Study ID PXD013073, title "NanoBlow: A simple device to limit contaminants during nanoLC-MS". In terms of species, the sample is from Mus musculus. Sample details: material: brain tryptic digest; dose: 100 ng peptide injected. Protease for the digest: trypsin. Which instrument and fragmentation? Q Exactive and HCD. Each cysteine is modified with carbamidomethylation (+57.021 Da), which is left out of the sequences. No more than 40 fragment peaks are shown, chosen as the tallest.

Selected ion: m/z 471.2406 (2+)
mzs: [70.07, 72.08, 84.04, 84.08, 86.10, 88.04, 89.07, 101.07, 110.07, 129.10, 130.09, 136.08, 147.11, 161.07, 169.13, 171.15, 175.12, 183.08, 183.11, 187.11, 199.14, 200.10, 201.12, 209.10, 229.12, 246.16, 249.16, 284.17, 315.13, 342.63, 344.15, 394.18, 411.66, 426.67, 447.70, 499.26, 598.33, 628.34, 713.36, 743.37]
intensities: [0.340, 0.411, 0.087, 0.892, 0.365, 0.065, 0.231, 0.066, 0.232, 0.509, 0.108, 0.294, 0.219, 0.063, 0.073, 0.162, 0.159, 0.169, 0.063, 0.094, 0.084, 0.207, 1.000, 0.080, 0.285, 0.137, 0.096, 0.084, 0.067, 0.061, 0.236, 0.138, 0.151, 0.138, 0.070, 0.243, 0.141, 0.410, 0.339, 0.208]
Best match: DLDVGGTHK, 99%
PTMs: none
Formula: C39H64N12O15
Precursor error: +5.6 ppm
Explained intensity: 58%
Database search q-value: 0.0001
Protein: DnaJ homolog subfamily B member 2 (Dnajb2, Q9QYI5)
Location: 293-301
Taxon: Mus musculus
Measured neutral mass: 940.467 Da
Fragment ions: 72.08 = immonium V, 84.08 = immonium K-NH3, 86.10 = immonium L/I, 88.04 = a1, 110.07 = immonium H, 129.10 = y1-H2O, 130.09 = y1-NH3, 147.11 = y1, 201.12 = a2, 229.12 = b2, 284.17 = y2, 344.15 = b3, 499.26 = y5, 598.33 = y6, 713.36 = y7